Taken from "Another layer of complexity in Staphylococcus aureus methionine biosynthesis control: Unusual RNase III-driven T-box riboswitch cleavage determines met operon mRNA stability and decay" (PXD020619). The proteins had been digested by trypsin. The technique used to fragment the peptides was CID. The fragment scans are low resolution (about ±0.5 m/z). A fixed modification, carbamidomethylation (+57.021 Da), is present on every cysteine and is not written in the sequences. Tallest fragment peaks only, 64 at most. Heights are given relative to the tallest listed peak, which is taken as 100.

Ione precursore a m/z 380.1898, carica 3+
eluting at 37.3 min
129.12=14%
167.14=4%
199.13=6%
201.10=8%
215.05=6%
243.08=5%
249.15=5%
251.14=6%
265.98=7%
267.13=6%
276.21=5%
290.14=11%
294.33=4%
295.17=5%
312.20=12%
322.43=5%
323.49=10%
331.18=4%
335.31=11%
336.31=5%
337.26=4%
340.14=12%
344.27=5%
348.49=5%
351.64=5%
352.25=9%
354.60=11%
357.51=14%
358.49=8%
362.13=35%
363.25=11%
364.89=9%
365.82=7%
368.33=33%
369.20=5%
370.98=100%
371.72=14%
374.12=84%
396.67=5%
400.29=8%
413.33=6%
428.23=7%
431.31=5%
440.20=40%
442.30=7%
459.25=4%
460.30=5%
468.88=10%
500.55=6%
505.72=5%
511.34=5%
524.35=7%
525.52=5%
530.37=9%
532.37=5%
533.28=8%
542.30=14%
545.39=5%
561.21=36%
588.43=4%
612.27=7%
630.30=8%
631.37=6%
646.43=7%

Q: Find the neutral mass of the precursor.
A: 1137.548 Da = 3 × (m/z − 1.00728).

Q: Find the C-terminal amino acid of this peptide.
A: It is arginine (R).

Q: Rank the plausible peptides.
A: QMSIHEVER[+10.0083]
Probability: 0.99

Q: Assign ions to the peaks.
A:
* 290.14 = b(5)-H2O²⁺
* 340.14 = y(5)²⁺
* 354.60 = b(6)-H2O²⁺
* 374.12 = precursor-H2O³⁺
* 440.20 = y(7)²⁺
* 460.30 = b(4)
* 468.88 = b(8)-H2O²⁺
* 542.30 = y(4)

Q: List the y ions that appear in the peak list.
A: y4, y5 and y7.

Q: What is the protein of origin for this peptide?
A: NAD-specific glutamate dehydrogenase (gluD, Q99VD0), residues 115 to 123.

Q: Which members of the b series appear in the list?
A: b4.

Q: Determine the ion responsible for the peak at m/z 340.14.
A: That's y(5)²⁺ at m/z 340.14, in other words the last 5 residues (HEVER), charge 2+.